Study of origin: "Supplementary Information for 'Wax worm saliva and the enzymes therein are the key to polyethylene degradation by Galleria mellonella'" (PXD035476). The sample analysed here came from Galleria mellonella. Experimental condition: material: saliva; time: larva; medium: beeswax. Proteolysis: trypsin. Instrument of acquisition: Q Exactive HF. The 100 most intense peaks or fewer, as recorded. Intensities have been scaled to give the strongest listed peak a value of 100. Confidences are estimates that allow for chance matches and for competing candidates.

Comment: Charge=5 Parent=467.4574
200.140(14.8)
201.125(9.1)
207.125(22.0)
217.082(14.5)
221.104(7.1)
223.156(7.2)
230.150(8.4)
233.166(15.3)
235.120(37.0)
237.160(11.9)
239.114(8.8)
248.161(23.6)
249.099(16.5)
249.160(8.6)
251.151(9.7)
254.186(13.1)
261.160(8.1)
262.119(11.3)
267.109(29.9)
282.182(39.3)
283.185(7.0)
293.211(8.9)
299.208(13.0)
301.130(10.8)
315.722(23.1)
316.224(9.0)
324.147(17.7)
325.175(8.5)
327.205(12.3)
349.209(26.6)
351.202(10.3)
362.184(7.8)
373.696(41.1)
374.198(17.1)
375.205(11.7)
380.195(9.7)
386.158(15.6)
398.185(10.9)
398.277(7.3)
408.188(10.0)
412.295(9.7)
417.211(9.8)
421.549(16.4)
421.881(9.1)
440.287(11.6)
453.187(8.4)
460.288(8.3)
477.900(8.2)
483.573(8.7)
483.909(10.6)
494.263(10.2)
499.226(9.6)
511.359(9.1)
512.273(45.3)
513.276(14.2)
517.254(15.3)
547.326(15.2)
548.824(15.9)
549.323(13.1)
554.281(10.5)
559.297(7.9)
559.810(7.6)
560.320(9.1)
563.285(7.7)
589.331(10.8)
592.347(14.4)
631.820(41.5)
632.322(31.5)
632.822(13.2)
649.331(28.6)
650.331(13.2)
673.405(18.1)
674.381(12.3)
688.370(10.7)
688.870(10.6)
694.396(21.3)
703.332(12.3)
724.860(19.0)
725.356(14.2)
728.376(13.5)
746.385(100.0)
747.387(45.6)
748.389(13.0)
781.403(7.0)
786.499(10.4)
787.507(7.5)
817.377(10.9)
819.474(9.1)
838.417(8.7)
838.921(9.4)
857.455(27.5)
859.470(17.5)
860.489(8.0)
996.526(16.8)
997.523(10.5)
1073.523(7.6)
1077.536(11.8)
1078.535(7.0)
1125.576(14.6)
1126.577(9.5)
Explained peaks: 248.161: y2 | 349.209: y3 | 512.273: y4 | 649.331: y5 | 325.175: y5^2 | 746.385: y6 | 373.696: y6^2 | 859.470: y7 | 996.526: y8 | 1125.576: y9 | 563.285: y9^2 | 631.820: y10^2 | 421.549: y10^3 | 724.860: y11^2 | 483.573: y11^3 | 781.403: y12^2 | 838.417: y13^2 | 398.277: b3 | 511.359: b4 | 230.150: y2-H2O | 494.263: y4-H2O | 728.376: y6-H2O | 554.281: y9-H2O^2 | 362.184: internal-EHL-H2O | 375.205: internal-LFN | 380.195: internal-EHL | 398.185: internal-PHY | 453.187: internal-WHE | 517.254: internal-HEHL | 374.198: y6^2+i | 421.881: y10^3+i | 483.909: y11^3+i | 513.276: y4+i | 632.322: y10^2+i | 632.822: y10^2+2i | 650.331: y5+i | 725.356: y11^2+i | 747.387: y6+i | 748.389: y6+2i | 838.921: y13^2+i | 997.523: y8+i | 1126.577: y9+i
Interpretation: (cam)-VLKLFNLWHEHLPHYTTK [low] or VLK(cam)LFNLWHEHLPHYTTK [very low]